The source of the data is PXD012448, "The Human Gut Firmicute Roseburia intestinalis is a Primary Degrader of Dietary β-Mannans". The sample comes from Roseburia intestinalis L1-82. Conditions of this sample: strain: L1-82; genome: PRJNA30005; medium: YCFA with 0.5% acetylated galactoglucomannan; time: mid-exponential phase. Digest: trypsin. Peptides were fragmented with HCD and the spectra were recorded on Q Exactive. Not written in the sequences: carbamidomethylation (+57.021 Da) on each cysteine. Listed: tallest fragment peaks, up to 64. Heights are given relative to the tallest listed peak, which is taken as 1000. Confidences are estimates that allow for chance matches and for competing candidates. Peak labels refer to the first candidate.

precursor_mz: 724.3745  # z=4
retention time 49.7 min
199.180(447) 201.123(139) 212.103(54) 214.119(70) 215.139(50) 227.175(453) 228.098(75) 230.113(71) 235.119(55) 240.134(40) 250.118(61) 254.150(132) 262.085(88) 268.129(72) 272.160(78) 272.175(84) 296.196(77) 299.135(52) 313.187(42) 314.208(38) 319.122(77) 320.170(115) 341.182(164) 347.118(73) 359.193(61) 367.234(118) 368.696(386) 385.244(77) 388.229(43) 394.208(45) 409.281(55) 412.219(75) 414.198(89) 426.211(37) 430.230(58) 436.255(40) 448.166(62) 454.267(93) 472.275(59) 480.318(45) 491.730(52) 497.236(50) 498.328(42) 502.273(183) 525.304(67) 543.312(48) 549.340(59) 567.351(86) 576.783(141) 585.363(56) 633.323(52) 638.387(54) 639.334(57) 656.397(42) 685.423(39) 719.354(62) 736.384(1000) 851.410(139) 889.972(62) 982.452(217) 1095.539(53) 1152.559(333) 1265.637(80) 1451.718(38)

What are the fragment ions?
736.384 = y(6); 227.175 = b(2); 199.180 = a(2); 368.696 = y(6)(2+); 1152.559 = y(10); 982.452 = y(8); 502.273 = y(4); 576.783 = y(10)(2+); 851.410 = y(7); 201.123 = internal IS; 254.150 = internal ISA-H2O; 320.170 = y(5)(2+); 414.198 = internal PSTQ; 262.085 = internal TC; 567.351 = b(6)-H2O; 1265.637 = y(11); 272.160 = internal ISA; 385.244 = internal LISA; 296.196 = internal LIS-H2O; 319.122 = internal CW-CO; 347.118 = internal CW; 230.113 = internal TQ; 214.119 = internal NV; 719.354 = y(6)-NH3; 448.166 = internal TCW; 359.193 = internal ISAS; 639.334 = y(5); 585.363 = b(6); 409.281 = b(4)-H2O; 235.119 = internal PH; 212.103 = internal TQ-H2O; 1095.539 = y(9); 633.323 = y(11)(2+); 491.730 = y(8)(2+); 480.318 = b(5)-H2O; 388.229 = y(3); 498.328 = b(5); 314.208 = internal LIS; 1451.718 = y(12); 426.211 = y(7)(2+)

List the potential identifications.
ILISASIAPSTQTCWIGIMDPHNNVR, probability 0.95

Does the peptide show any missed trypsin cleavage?
None.

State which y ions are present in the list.
y3, y4, y5, y6, y7, y8, y9, y10, y11 and y12.